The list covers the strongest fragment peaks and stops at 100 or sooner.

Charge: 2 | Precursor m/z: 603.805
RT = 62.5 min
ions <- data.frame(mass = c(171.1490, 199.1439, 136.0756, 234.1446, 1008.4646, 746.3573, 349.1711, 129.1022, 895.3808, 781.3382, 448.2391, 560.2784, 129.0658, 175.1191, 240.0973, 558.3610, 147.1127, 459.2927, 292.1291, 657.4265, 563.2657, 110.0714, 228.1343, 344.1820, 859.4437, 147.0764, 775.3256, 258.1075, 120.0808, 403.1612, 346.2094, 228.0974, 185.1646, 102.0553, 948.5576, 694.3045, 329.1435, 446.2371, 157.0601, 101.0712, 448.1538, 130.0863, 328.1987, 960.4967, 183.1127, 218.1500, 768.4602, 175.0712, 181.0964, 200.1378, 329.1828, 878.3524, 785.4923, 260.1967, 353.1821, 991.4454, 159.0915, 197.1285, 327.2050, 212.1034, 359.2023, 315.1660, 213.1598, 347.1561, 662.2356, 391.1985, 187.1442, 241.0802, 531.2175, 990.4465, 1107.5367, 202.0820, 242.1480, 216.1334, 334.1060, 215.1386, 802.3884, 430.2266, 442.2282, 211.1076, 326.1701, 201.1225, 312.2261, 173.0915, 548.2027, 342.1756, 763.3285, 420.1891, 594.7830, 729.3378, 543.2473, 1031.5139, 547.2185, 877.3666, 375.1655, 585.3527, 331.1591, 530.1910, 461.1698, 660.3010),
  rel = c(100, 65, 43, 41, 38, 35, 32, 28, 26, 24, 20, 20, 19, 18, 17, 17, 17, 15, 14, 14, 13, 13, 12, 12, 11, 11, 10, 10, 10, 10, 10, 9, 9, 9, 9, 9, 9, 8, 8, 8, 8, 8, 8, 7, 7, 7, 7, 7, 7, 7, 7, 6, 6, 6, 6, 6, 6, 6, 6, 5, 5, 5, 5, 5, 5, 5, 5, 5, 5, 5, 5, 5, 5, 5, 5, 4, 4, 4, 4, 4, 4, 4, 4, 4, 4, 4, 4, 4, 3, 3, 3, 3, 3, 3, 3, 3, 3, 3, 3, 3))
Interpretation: VVLNSMDVN[Deamidated]SK
Assignment confidence: 0.99
Other candidates: none
Chemical formula: C50H87N13O19S | Explained intensity: 44% | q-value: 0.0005 | From protein: Tyrosine-protein phosphatase non-receptor type substrate 1 (Sirpa, P97797) | Location: 216-226 | Organism: Mus musculus | Measured neutral mass: 1205.595 Da | Residues whose order the peaks leave open: none
Fragment annotation: 129.10 (y1-H2O), 130.09 (y1-NH3), 147.11 (y1), 171.15 (a2), 199.14 (b2), 216.13 (y2-H2O), 234.14 (y2), 312.23 (b3), 315.17 (internal LNS), 327.21 (internal VLN), 331.16 (y3-H2O), 334.11 (internal SMD), 349.17 (y3), 430.23 (y4-H2O), 448.24 (y4), 461.17 (internal MDVN[Deamidated]), 563.27 (y5), 694.30 (y6), 763.33 (y7-H2O), 781.34 (y7), 877.37 (y8-H2O), 878.35 (y8-NH3), 895.38 (y8), 990.45 (y9-H2O), 991.45 (y9-NH3), 1008.46 (y9), 1107.54 (y10)

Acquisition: Sample source (organism): Mus musculus. Sample details: genotype: wild type; material: forebrain; extract: integral membrane fraction (carbonate-extracted); time: adult. The protease used was trypsin.